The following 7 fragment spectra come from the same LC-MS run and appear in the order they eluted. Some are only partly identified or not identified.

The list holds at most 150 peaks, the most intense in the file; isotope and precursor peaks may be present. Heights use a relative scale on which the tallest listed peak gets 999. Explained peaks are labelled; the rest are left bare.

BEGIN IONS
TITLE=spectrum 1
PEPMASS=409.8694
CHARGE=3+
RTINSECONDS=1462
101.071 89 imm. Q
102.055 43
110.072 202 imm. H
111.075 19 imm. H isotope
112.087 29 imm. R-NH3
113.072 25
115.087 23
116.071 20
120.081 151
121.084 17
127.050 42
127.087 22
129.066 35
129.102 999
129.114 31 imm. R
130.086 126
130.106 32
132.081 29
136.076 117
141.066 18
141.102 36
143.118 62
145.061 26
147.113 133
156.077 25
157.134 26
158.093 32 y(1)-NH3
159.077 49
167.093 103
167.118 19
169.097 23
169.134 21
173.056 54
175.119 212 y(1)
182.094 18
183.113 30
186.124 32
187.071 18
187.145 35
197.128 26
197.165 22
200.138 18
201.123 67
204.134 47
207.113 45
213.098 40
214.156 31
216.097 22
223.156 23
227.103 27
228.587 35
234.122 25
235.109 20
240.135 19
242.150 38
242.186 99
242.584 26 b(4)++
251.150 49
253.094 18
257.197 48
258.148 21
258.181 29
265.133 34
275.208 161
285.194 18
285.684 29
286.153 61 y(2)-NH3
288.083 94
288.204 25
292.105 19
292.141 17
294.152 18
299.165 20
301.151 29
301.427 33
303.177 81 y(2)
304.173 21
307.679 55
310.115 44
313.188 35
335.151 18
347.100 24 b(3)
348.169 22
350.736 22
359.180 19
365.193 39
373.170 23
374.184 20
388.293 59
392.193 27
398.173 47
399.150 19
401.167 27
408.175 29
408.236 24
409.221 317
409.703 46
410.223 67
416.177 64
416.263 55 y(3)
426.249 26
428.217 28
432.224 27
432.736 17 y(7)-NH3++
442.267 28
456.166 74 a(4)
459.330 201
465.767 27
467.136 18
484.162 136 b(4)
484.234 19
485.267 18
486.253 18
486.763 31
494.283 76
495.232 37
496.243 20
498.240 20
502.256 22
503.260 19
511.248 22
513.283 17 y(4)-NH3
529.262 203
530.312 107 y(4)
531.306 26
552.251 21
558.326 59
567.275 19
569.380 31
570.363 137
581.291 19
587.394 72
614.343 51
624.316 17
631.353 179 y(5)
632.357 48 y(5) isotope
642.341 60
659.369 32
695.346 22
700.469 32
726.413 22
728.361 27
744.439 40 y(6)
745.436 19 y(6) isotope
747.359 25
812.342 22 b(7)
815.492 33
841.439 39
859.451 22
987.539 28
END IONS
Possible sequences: {"[Carbamyl]-MGDHLTNIQR": "85%", "other": "15%"}
Measured neutral mass: 1226.586 Da

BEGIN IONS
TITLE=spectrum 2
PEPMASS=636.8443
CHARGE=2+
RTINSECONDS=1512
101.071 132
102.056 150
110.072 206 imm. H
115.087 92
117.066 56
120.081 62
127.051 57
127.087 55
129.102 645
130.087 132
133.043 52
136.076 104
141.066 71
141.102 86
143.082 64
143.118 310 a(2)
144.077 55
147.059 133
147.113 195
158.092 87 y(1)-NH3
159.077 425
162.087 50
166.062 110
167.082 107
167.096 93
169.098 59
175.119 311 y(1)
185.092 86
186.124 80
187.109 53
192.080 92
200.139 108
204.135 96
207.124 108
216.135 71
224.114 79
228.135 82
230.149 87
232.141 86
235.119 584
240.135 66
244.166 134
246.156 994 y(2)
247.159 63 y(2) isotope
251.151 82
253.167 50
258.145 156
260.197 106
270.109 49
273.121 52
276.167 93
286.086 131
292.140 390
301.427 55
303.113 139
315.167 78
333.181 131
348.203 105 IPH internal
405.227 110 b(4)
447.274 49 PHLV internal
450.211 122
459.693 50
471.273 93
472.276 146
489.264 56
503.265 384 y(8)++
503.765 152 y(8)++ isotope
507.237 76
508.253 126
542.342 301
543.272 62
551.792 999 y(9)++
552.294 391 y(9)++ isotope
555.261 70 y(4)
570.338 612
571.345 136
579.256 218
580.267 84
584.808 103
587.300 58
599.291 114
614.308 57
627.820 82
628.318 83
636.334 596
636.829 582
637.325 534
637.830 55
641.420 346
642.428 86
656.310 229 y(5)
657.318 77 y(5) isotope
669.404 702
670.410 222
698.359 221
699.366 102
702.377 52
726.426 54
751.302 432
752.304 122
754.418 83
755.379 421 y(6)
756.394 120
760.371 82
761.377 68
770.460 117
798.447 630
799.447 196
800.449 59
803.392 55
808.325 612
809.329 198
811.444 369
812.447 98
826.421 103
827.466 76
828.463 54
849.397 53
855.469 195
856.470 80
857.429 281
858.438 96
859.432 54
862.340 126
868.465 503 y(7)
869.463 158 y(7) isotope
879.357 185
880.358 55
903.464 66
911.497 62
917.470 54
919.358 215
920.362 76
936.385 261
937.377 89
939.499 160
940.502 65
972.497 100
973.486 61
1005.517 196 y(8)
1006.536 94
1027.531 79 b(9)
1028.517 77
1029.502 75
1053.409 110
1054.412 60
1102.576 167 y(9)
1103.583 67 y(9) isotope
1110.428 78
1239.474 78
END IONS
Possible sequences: {"GIPHLVTH[Carbamidomethyl]DAR": "40%", "GIPHLVTHD[Carbamidomethyl]AR": "35%", "other": "25%"}
Same sequence; the site is what is uncertain.
Measured neutral mass: 1271.674 Da

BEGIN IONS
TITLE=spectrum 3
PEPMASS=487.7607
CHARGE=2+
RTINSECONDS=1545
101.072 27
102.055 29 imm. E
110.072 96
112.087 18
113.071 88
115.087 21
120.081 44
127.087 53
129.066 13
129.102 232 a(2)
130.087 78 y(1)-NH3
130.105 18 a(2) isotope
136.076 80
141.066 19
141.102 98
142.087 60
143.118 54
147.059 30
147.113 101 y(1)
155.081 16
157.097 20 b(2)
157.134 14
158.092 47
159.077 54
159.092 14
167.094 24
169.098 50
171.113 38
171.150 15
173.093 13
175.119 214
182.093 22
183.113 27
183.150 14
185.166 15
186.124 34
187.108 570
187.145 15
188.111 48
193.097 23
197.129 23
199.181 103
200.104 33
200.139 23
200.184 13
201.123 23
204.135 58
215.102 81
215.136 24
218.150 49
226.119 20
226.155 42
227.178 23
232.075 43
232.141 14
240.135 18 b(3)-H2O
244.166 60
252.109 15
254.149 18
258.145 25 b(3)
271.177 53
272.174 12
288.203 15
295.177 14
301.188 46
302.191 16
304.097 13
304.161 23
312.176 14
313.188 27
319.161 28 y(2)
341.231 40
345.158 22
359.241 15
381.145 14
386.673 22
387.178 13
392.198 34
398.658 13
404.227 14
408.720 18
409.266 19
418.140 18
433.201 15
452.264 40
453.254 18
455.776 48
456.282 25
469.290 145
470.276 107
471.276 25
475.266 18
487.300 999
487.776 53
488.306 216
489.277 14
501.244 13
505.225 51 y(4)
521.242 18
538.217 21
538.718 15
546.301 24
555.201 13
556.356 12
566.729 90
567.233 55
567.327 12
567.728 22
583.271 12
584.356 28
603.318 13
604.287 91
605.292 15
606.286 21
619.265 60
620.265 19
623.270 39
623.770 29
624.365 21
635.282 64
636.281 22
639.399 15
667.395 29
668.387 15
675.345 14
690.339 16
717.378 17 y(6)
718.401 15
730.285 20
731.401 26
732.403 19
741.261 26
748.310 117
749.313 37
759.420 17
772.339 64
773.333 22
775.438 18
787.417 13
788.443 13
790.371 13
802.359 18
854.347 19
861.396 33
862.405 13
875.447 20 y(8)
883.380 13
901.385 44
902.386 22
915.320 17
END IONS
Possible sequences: {"VGTLVGED[Carbamidomethyl]K": "40%", "other": "60%"}
Measured neutral mass: 973.507 Da

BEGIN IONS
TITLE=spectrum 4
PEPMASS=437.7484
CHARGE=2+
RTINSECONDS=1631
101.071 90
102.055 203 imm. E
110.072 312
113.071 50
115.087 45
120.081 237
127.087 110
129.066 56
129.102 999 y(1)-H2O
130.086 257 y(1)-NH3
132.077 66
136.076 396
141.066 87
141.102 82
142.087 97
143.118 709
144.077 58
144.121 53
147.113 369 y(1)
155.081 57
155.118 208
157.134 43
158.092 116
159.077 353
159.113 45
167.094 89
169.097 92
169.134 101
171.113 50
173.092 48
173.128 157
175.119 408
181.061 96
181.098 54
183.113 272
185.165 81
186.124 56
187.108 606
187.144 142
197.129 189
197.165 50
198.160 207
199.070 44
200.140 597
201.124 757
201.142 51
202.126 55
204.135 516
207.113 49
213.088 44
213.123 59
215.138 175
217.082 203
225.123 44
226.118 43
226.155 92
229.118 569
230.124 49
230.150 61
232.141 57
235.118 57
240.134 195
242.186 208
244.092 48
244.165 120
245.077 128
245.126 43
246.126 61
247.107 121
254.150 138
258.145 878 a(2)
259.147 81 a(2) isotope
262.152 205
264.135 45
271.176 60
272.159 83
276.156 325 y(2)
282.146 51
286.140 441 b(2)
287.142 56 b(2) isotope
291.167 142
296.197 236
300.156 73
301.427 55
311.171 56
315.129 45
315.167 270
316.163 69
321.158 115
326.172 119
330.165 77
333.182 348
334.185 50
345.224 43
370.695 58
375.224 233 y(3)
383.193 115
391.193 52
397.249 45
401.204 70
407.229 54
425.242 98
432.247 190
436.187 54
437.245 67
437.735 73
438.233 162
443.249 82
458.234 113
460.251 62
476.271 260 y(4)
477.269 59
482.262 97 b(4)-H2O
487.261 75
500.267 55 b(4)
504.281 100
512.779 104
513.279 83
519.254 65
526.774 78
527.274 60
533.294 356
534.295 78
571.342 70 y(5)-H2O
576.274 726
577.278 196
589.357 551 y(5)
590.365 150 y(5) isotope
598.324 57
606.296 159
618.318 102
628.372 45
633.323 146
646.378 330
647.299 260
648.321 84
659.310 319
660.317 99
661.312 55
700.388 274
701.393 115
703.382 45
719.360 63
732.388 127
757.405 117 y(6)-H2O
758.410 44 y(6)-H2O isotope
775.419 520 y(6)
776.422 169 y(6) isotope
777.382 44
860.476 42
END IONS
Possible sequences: {"VE[Carbamidomethyl]LTVEK": "65%", "VELTVE[Carbamidomethyl]K": "5%", "other": "30%"}
Same sequence; the site is what is uncertain.
Measured neutral mass: 873.482 Da

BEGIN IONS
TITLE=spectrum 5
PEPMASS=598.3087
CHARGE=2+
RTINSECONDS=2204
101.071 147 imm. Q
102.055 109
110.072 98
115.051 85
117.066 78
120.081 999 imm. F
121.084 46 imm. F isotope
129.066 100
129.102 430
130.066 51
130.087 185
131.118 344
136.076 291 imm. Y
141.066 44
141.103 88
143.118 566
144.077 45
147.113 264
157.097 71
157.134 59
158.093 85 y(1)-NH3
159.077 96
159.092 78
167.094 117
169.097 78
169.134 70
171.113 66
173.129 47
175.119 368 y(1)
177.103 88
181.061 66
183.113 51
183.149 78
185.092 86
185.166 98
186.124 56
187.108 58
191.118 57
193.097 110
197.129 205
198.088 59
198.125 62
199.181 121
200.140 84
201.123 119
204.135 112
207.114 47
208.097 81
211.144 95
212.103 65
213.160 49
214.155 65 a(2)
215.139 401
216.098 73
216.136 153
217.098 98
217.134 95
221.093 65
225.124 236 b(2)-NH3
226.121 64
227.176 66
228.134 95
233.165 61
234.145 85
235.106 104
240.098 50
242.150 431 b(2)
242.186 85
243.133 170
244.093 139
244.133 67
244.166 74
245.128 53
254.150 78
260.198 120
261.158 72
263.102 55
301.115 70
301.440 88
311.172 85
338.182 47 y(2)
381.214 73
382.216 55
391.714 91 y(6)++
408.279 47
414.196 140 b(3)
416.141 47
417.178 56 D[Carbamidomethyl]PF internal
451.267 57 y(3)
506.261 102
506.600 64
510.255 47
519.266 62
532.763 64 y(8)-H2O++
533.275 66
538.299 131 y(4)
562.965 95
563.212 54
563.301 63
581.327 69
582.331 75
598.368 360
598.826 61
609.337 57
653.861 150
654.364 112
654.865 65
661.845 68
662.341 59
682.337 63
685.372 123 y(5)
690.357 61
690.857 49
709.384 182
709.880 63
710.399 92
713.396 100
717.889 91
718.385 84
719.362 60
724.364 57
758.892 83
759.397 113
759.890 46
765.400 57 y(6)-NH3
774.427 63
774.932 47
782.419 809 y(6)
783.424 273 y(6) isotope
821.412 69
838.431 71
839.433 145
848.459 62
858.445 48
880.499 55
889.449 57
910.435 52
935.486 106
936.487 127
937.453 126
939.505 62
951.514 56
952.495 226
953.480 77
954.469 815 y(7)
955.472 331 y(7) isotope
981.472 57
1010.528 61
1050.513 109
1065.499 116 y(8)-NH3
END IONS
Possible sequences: {"LQD[Carbamidomethyl]PFSLYR": "90%"}
Measured neutral mass: 1194.603 Da

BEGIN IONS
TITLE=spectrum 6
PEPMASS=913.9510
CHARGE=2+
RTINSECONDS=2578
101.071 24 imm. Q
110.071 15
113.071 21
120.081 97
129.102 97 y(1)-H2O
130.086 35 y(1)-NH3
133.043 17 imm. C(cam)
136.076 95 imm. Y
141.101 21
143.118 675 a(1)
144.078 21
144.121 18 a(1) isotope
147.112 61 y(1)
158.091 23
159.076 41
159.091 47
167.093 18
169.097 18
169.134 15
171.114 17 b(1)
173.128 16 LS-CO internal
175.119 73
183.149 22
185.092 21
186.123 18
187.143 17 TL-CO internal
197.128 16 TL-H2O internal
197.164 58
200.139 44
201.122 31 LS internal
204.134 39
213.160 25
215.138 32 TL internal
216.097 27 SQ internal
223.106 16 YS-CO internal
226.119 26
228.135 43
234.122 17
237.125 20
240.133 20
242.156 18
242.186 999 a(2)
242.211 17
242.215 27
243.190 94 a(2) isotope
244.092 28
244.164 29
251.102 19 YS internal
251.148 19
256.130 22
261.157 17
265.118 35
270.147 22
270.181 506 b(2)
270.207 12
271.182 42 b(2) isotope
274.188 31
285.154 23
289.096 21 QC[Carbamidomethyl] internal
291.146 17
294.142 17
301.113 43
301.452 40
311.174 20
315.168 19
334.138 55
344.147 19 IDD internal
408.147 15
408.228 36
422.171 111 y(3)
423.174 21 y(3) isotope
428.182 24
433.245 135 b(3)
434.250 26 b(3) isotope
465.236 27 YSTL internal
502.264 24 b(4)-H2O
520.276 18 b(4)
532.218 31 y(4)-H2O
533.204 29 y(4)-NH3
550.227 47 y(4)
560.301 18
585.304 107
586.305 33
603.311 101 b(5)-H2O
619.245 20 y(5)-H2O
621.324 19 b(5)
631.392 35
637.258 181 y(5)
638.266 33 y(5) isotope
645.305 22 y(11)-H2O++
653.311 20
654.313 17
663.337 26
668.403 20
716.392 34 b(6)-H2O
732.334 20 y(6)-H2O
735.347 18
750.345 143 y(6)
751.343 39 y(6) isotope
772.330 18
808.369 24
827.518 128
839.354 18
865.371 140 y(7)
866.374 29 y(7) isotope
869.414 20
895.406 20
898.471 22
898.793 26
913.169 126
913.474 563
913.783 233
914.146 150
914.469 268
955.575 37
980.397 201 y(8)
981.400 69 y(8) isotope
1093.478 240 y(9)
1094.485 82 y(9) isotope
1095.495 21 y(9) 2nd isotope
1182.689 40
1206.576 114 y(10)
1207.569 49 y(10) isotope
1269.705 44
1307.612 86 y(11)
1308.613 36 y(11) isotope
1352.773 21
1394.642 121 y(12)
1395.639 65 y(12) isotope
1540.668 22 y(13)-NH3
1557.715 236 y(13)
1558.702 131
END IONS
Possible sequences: {"[Carbamidomethyl]-LVYSTLIDDLSQC[Carbamidomethyl]DK": "65%", "other": "35%"}
Measured neutral mass: 1825.887 Da

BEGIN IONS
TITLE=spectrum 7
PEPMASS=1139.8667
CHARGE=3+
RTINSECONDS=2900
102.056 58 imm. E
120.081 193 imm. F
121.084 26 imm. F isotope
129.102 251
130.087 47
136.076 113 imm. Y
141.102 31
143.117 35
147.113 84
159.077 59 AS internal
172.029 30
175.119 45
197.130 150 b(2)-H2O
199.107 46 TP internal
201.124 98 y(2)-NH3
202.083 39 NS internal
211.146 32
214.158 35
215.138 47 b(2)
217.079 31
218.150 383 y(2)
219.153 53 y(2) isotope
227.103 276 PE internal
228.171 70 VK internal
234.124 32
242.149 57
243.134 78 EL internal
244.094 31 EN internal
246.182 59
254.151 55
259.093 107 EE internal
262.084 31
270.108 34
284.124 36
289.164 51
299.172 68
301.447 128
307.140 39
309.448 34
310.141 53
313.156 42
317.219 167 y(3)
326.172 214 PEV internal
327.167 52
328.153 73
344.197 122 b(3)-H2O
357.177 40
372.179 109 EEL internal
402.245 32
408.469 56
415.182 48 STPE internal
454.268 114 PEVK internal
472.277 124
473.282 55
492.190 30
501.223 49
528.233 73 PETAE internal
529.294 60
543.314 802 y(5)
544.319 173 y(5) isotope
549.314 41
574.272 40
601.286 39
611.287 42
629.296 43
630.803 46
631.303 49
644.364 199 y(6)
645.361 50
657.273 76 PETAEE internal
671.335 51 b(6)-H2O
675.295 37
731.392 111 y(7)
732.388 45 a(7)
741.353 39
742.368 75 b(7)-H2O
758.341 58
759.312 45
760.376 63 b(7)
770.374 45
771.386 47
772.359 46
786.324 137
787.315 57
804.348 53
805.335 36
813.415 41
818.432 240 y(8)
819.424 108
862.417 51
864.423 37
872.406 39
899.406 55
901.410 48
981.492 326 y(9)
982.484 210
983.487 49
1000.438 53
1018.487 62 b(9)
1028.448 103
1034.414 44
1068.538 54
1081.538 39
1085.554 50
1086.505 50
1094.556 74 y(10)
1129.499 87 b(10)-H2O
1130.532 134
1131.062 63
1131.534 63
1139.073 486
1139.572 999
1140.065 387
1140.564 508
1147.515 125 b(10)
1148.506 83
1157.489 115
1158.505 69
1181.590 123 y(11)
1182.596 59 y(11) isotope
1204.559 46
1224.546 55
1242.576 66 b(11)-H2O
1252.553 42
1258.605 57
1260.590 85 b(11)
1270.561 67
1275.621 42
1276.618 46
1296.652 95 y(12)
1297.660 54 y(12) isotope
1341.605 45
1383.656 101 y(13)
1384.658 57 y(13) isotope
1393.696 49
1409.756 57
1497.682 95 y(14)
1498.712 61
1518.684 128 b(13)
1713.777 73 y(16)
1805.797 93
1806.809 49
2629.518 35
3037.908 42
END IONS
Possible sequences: {"ITFPETAEEELEEIASENSDSIYSSTPEVKA via the M+2 peak": "98%"}
Measured neutral mass: 3416.578 Da (M+2 peak)

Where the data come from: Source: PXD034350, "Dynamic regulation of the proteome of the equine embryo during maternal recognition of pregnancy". The sample analysed here came from Equus caballus. The study examines how the proteome and transcriptome of the equine embryo change during maternal recognition of pregnancy. Embryos were collected by uterine flushing from mares on days 10 to 13 after ovulation, and proteins were compared mainly between small (≤5 mm) and large (≥7 mm) embryos. Recorded for this sample: material: embryo (conceptus). The peptides result from digestion with trypsin. The measurements used Q Exactive HF as the mass spectrometer and HCD for fragmentation.